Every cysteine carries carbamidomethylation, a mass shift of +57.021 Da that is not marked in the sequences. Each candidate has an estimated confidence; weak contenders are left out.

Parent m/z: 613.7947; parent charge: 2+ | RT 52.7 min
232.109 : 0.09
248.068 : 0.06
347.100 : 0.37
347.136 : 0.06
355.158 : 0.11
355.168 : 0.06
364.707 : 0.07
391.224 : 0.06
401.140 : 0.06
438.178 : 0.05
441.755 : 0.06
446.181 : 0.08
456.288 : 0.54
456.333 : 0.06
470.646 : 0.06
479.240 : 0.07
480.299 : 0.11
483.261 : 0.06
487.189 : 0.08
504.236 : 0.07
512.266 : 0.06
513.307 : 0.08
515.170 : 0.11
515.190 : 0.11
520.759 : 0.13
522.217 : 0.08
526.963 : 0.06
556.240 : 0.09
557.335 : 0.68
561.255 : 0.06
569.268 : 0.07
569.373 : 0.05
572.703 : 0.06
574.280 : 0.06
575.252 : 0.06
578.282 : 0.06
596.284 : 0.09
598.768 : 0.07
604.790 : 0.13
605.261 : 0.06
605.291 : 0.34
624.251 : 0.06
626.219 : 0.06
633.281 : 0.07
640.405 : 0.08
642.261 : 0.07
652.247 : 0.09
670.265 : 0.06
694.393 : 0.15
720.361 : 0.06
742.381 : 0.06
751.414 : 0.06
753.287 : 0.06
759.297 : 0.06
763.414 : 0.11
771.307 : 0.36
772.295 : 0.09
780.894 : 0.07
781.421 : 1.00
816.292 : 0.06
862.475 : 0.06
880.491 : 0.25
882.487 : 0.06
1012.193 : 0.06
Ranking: {"ADCVSHTPALR": "firm, 99%"}
PTMs: only the fixed ones
Monoisotopic mass: 1225.5874 Da
Error: -10.2 ppm
Cleavages seen: 7 of 10
Peptide ends: one end was not made by the enzyme
Order not shown by the fragments: P8-R11
Fragment ions: 456.288 = y4, 557.335 = y5, 694.393 = y6, 781.421 = y7, 391.224 = y7(2+), 880.491 = y8, 520.759 = y9(2+), 578.282 = y10(2+), 347.100 = b3, 670.265 = b6, 771.307 = b7, 763.414 = y7-H2O, 862.475 = y8-H2O, 569.268 = y10-H2O(2+), 515.190 = b5-H2O, 652.247 = b6-H2O, 753.287 = b7-H2O, 642.261 = a6, 604.790 = precursor-H2O(2+), 605.291 = precursor-NH3(2+), 347.136 = internal-CVS

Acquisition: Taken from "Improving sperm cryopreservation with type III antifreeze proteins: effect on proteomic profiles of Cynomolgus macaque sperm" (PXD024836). Sample details: organism: Macaca fascicularis; material: sperm. The protease here was trypsin. The measurements were made on timsTOF Pro.